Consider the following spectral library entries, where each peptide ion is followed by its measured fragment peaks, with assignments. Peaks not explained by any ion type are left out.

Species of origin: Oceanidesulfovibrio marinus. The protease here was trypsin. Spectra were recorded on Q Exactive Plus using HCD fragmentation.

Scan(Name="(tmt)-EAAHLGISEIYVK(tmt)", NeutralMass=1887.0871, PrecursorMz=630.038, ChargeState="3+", mzs=[102.06, 110.07, 136.08, 199.07, 217.08, 230.17, 312.16, 319.68, 330.17, 376.22, 376.28, 387.19, 404.73, 430.25, 461.27, 475.34, 495.78, 501.29, 504.79, 560.30, 569.31, 610.35, 625.85, 638.35, 638.41, 685.41, 751.43, 751.49, 808.45, 880.54, 949.56, 967.57, 1080.65, 1137.68], intensities=[50, 292, 63, 51, 77, 263, 26, 670, 46, 223, 621, 24, 1000, 31, 252, 419, 215, 265, 149, 370, 437, 52, 141, 252, 613, 23, 32, 205, 48, 115, 22, 223, 22, 60], label=["immonium E", "immonium H", "immonium Y", "internal-SE-H2O", "internal-SE", "tag ion", "internal-ISE-H2O", "b4++", "internal-ISE", "b5++", "y1+", "internal-GISE", "b6++", "b2+", "b7++", "y2+", "b8-H2O++", "b3+", "b8++", "b9-H2O++", "b9++", "a4+", "b10++", "b4+", "y3+", "y10-H2O++", "b5+", "y4+", "b6+", "y5+", "y6-H2O+", "y6+", "y7+", "y8+"])
Certainty: 99%

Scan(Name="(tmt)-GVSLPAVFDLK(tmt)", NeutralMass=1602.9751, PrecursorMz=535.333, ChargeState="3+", mzs=[120.08, 141.10, 169.10, 201.12, 219.15, 230.17, 235.11, 247.14, 263.10, 268.17, 362.17, 376.28, 386.26, 455.28, 473.29, 489.36, 509.81, 530.26, 558.38, 568.36, 586.38, 604.39, 683.42, 726.47, 733.45, 751.45, 754.47, 825.54, 850.53, 853.53, 921.56, 1115.63], intensities=[811, 82, 245, 21, 86, 135, 121, 38, 155, 90, 50, 785, 60, 38, 227, 859, 19, 47, 108, 83, 1000, 637, 62, 122, 32, 531, 959, 47, 74, 274, 38, 37], label=["immonium F", "internal-PA-CO", "internal-PA", "internal-SL", "internal-VF-CO", "tag ion", "internal-FD-CO", "internal-VF", "internal-FD", "internal-PAV", "internal-VFD", "y1+", "b2+", "b3-H2O+", "b3+", "y2+", "y7++", "internal-PAVFD", "a4+", "b4-H2O+", "b4+", "y3+", "b5+", "a6+", "y4-H2O+", "y4+", "b6+", "a7+", "y5+", "b7+", "y6+", "b9+"])
Certainty: 99%